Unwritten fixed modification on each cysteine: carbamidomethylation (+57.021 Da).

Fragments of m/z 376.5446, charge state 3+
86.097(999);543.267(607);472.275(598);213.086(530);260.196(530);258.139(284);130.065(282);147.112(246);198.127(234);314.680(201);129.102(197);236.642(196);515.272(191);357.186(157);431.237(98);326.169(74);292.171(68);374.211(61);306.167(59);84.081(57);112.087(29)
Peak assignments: y1 +K at 147.112, y2 +I at 260.196, y4 +PD at 472.275, y4^2 at 236.642, b3 +ARE at 357.186, b4 +W at 543.267, y1-H2O at 129.102, a4 at 515.272, internal-PD at 213.086, internal-LPD at 326.169, imm. K-NH3 at 84.081, imm. L/I at 86.097, imm. R-NH3 at 112.087
What it could be:
1. AREWLPDIK (prob. 75%)
2. AREWLPDLK (prob. 25%)
These differ only by I and L, which have the same mass.
Precursor neutral mass: 1126.612 Da

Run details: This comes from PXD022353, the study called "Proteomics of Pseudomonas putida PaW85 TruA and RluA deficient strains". Sample organism: Pseudomonas putida KT2440. The sample: strain: PaW85 (KT2440 isogenic); material: whole cells; genotype: rluA deletion; medium: M9 glucose + casamino acids; time: mid-log phase. The proteins were cleaved with trypsin. The mass spectrometer used for acquisition was LTQ Orbitrap XL.